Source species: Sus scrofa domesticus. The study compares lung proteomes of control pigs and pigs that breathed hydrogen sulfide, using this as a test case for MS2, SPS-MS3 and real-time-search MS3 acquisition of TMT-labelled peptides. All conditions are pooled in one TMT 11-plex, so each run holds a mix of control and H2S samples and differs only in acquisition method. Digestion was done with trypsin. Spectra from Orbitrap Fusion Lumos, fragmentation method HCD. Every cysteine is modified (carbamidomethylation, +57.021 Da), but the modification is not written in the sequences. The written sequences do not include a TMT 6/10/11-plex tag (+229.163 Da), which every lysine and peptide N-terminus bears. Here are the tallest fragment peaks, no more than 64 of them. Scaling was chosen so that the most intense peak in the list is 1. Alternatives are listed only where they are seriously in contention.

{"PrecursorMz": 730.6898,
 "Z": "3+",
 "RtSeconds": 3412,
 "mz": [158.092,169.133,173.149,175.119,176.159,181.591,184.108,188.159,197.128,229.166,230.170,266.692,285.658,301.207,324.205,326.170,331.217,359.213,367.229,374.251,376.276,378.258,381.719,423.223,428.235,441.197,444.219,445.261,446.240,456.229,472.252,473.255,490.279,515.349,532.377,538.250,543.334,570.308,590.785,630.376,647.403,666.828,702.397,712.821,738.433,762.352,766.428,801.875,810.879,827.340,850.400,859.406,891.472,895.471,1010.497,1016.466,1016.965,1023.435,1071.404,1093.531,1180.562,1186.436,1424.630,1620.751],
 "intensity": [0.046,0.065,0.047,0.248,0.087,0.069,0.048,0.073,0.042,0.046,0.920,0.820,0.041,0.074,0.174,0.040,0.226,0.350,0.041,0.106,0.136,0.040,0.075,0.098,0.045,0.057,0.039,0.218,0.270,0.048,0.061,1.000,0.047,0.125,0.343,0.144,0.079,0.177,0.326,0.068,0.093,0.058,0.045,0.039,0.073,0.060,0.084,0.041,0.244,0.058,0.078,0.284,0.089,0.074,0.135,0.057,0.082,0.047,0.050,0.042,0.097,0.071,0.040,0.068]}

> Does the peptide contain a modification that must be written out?
No.

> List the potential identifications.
{"ENPPVEDSSDEDDKR": "99%"}

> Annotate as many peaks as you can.
* 158.092 = y1-NH3
* 169.133 = int(PV-CO)
* 175.119 = y1
* 197.128 = int(PV)
* 230.170 = intact tag
* 266.692 = y2^2
* 324.205 = y3^2
* 326.170 = int(PVE)
* 331.217 = a1
* 359.213 = b1
* 381.719 = y4^2
* 423.223 = int(PPVE)
* 441.197 = int(PVED)
* 445.261 = a2
* 446.240 = y5^2
* 456.229 = b2-NH3
* 473.255 = b2
* 515.349 = y2-NH3
* 532.377 = y2
* 538.250 = int(PPVED)
* 570.308 = b3
* 590.785 = y8^2
* 630.376 = y3-NH3
* 647.403 = y3
* 712.821 = y10^2
* 738.433 = a5
* 762.352 = y11^2
* 766.428 = b5
* 801.875 = y12-H2O^2
* 810.879 = y12^2
* 850.400 = y13-H2O^2
* 859.406 = y13^2
* 891.472 = y5
* 895.471 = b6
* 1010.497 = b7
* 1093.531 = y7
* 1180.562 = y8
* 1424.630 = y10
* 1620.751 = y12

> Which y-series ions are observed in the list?
y1, y2, y3, y4, y5, y7, y8, y10, y11, y12 and y13.

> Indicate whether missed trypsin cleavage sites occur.
1, after K14.